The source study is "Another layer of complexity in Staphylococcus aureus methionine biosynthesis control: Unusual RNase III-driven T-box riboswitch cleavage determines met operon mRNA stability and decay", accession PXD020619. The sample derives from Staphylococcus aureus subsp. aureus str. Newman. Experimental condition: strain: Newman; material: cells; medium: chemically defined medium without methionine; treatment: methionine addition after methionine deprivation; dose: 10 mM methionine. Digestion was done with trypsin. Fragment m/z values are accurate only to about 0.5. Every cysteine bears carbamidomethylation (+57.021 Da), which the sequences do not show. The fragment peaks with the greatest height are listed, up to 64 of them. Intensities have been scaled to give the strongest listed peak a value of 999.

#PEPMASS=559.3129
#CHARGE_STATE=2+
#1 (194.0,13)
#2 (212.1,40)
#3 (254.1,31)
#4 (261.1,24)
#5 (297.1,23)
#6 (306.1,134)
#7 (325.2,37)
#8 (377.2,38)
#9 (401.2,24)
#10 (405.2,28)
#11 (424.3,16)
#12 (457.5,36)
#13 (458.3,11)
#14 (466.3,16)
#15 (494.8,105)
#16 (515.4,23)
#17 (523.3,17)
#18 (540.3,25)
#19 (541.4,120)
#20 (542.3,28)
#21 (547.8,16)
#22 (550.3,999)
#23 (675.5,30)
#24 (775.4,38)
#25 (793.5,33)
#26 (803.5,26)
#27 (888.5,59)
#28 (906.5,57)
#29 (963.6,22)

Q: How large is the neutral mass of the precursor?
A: 1116.611 Da, calculated as (m/z − 1.00728) × 2.

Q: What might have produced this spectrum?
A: {"EGQQDK[Label:13C(6)15N(2)]VIGK[Label:13C(6)15N(2)]": "99%"}

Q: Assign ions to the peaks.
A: y2 = 212.1; b3-H2O = 297.1; y3 = 325.2; y4 = 424.3; y9++ = 494.8; b5-H2O = 540.3; b5-NH3 = 541.4; b5-NH3 isotope = 542.3; parent-H2O++ = 550.3; y6 = 675.5; b7-H2O = 775.4; b7 = 793.5; y7 = 803.5; b8-H2O = 888.5; b8 = 906.5; b9 = 963.6

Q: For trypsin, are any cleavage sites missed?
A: None.